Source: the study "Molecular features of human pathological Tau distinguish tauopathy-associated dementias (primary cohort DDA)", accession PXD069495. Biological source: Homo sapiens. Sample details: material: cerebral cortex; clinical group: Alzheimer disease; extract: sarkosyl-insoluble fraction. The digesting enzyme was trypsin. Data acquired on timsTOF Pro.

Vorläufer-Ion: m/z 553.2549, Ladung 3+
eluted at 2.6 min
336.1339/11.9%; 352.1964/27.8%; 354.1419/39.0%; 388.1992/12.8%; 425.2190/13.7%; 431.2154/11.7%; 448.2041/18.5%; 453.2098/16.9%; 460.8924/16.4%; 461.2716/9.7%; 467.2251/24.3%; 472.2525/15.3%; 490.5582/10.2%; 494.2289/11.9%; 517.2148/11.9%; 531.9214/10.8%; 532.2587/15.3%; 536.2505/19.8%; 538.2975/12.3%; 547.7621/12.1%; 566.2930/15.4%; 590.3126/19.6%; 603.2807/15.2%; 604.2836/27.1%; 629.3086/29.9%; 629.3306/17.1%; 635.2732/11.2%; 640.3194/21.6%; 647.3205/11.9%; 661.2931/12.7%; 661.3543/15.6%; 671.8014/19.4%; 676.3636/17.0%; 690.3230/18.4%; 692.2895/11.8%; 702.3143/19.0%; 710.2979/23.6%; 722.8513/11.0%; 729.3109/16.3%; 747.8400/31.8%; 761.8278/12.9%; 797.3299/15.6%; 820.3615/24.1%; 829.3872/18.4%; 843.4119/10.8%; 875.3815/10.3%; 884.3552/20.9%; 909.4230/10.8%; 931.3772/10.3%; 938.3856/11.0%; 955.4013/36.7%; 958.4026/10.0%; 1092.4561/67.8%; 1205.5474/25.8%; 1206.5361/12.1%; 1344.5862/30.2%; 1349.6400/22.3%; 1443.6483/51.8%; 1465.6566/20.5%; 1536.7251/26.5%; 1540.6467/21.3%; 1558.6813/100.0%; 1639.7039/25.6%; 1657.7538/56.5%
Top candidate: VDTHIHASSC(+71.04)M(+15.99)NQK (near certain)
Chemical formula: C66H108N22O24S2 | Calculated mass: 1656.7348 Da | Cleavages seen: 12 of 13 | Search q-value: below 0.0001 | Residues whose order the peaks leave open: Q13-K14
Matched peaks: y4 536.2505 | y5 +C(+71.04) 710.2979 | y6 +S 797.3299 | y7 +S 884.3552 | y8 +A 955.4013 | y9 +H 1092.4561 | y10 +I 1205.5474 | y10²⁺ 603.2807 | y11²⁺ +H 671.8014 | y11³⁺ 448.2041 | y12 +T 1443.6483 | y13 +D 1558.6813 | b4 453.2098 | b5 +I 566.2930 | b8²⁺ +HAS 431.2154 | b11²⁺ +SC(+71.04)M(+15.99) 635.2732 | b12²⁺ +N 692.2895 | y4-CH4SO 472.2525 | y7-CH4SO 820.3615 | y8-NH3 938.3856 | y13-H2O 1540.6467 | b8-H2O 843.4119 | a5 538.2975 | parent-CH4SO³⁺ 531.9214 | parent 1657.7538 | internal DTH-H2O 336.1339 | internal THI 352.1964 | internal DTH 354.1419 | internal DTHI 467.2251 | parent-CH4SO³⁺ iso1 532.2587